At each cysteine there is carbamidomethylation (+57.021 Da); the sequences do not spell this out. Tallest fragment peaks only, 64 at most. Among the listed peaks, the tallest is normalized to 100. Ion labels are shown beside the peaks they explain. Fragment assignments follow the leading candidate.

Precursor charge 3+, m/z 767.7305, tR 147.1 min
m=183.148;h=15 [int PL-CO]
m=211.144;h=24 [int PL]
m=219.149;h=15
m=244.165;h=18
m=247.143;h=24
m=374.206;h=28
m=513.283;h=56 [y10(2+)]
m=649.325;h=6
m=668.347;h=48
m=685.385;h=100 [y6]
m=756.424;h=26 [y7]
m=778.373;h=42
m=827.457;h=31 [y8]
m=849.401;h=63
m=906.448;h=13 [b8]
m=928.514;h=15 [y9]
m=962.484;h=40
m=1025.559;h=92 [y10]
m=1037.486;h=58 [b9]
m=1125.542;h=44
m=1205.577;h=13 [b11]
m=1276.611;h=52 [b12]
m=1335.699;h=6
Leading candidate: AMLEPHVQMPAAPTAAPLEQAK
How sure: 0.90
Modifications: none
Chemical formula: C101H165N27O30S2
Monoisotopic mass: 2300.1657 Da
Mass error: +1.7 ppm
Share of listed intensity explained: 60%
Organism: Pseudomonas putida

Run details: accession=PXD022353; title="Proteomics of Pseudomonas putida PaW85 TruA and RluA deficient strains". The biological material was derived from Pseudomonas putida KT2440. Recorded for this sample: strain: PaW85 (KT2440 isogenic); material: whole cells; genotype: truA deletion; medium: M9 glucose + casamino acids; time: mid-log phase. Proteolytic enzyme: trypsin. Run on LTQ Orbitrap XL.